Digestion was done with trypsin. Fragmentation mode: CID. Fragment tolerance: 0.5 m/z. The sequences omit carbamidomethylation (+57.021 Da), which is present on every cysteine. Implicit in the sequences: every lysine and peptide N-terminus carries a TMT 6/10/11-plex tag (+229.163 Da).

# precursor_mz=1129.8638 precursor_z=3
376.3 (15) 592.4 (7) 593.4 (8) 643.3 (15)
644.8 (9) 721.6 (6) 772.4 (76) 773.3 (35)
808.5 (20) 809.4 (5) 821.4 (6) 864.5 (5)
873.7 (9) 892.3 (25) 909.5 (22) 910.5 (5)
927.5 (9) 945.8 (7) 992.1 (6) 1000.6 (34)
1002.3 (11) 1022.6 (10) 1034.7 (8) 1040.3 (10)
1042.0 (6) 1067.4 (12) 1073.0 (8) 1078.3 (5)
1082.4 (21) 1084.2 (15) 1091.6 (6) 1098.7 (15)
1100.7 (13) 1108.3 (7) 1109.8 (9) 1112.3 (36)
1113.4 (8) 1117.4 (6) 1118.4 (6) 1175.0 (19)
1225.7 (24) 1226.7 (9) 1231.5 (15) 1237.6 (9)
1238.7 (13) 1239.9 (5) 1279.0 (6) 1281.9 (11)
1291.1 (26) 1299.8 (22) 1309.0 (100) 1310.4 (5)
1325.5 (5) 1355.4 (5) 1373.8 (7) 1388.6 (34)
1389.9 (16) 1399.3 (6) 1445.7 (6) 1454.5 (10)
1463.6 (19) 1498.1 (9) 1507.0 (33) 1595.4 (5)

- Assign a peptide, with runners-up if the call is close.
  GNEIEPGNNAYGSQSDTDASELTSEESK
Posterior probability: 99%

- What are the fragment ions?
  1309.0 is y(23)++ | 772.4 is b(5) | 773.3 is b(5) 13C | 1000.6 is y(17)++ | 1388.6 is b(11) | 1507.0 is b(27)++ | 1291.1 is b(23)++ | 1225.7 is b(10) | 1299.8 is y(23)-H2O++ | 909.5 is y(6) | 1082.4 is y(18)++ | 808.5 is y(5) | 1463.6 is b(26)++ | 376.3 is y(1) | 643.3 is b(4) | 1238.7 is y(9) | 1281.9 is b(23)-H2O++ | 1022.6 is y(7) | 1040.3 is b(18)++ | 1226.7 is b(10) 13C | 1498.1 is b(27)-H2O++ or b(27)-NH3++ | 1073.0 is y(18)-H2O++ | 592.4 is y(3) | 1445.7 is b(12) | 721.6 is y(4) | 1117.4 is y(19)++ | 910.5 is y(6) 13C | 809.4 is y(5) 13C | 864.5 is y(14)++